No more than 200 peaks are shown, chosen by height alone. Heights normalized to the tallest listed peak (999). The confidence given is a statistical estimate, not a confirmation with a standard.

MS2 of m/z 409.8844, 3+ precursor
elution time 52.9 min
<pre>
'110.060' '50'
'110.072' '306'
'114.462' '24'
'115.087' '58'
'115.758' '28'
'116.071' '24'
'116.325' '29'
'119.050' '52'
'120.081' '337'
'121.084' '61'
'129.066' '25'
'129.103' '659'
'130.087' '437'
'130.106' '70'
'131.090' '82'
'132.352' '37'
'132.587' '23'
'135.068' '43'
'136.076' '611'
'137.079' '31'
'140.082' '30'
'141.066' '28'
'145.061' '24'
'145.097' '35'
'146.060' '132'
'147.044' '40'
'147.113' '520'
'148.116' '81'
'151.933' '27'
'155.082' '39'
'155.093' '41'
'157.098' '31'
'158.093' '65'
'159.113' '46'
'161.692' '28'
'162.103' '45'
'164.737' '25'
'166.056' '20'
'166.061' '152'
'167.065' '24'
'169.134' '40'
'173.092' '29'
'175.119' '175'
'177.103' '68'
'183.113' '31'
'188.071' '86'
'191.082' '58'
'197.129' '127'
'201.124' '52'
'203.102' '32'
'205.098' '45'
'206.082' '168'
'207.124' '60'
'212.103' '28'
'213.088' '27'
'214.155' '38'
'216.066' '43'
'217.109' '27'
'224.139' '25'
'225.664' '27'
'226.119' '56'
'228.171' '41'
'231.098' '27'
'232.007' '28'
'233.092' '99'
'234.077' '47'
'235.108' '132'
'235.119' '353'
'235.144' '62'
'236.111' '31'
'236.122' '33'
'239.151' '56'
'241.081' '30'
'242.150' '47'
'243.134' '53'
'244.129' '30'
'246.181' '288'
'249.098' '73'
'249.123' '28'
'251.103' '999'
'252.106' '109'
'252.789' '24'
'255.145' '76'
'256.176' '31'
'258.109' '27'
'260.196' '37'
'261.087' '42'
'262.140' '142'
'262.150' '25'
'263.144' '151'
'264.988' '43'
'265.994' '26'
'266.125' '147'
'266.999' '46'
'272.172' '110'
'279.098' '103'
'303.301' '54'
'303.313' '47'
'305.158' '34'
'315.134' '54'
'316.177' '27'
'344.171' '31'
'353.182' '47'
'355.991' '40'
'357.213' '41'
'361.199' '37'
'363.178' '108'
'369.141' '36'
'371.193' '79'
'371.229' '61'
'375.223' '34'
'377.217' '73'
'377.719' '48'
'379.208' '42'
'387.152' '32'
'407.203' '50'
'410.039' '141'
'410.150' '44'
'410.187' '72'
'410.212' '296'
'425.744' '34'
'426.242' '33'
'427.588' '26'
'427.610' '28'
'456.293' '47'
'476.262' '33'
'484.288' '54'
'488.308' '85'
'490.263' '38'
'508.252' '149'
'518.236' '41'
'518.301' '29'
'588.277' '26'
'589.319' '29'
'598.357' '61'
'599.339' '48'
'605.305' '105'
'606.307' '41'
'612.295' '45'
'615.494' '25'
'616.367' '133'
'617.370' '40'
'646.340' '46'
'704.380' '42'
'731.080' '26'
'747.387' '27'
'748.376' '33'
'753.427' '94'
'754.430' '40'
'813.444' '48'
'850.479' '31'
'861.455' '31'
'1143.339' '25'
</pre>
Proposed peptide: DYVPHQLEVK
Assignment confidence: 99%
Intensity explained: 47% | Backbone bonds with an ion: 8 of 9 | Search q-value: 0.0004 | Order not shown by the fragments: D1-Y2
Peaks accounted for:
imm. H	110.072
y1-H2O	129.103
y1-NH3	130.087
y1-H2O isotope	130.106
y1-NH3 isotope	131.090
imm. Y	136.076
imm. Y isotope	137.079
y1	147.113
y1 isotope	148.116
y2-H2O	228.171
y2	246.181
a2	251.103
a2 isotope	252.106
b2-H2O	261.087
b2	279.098
QLE-H2O internal	353.182
y3-H2O	357.213
PHQ internal	363.178
QLE internal	371.193
y3	375.223
y6++	377.217
y6++ isotope	377.719
HQL internal	379.208
y7++	425.744
y7++ isotope	426.242
PHQL internal	476.262
y4	488.308
HQLE internal	508.252
y5-H2O	598.357
y5-NH3	599.339
PHQLE internal	605.305
PHQLE internal isotope	606.307
y5	616.367
y5 isotope	617.370
y6	753.427
y6 isotope	754.430
y7	850.479

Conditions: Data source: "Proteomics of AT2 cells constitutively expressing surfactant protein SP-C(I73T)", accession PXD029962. The material is from Mus musculus. Sample conditions: strain: C57BL/6J; material: isolated lung alveolar type 2 cells; genotype: Sftpc I73T knock-in with Emc3 deletion in AT2 cells (I73T/CreERT;Emc3 flox/flox). The protease here was trypsin. Fragmentation: HCD; instrument: Q Exactive HF.